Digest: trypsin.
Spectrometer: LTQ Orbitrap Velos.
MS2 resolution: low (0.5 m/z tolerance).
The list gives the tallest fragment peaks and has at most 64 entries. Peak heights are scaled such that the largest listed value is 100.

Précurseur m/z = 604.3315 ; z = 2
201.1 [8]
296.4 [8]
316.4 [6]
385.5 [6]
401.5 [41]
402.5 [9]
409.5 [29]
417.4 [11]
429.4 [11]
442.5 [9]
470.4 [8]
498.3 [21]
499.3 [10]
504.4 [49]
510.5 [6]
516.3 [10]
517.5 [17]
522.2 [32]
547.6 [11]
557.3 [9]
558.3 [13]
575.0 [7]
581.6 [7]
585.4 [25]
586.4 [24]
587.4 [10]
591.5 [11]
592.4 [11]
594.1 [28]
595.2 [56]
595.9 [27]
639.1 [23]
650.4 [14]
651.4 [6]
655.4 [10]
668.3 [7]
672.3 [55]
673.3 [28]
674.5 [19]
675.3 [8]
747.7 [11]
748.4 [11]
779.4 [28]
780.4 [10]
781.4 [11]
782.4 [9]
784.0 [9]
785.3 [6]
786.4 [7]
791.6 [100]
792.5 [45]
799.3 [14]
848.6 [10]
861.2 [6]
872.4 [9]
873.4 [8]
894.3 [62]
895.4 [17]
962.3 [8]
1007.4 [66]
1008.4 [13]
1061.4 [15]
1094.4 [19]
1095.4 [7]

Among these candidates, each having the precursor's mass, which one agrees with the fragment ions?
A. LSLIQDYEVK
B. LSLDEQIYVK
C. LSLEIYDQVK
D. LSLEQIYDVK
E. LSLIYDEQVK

The answer is B, LSLDEQIYVK. Matched ions (b and y): 9 for A, 15 for B, 8 for C, 8 for D and 9 for E.

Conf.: near certain
What each peak is:
522.2  y4
650.4  y5
779.4  y6
894.3  y7
1007.4  y8
504.4  y8²⁺
1094.4  y9
201.1  b2
558.3  b5
799.3  b7
962.3  b8
1061.4  b9
668.3  b6-H2O
781.4  b7-H2O
595.2  prec-H2O²⁺
651.4  y5 13C
780.4  y6 13C
895.4  y7 13C
1008.4  y8 13C
1095.4  y9 13C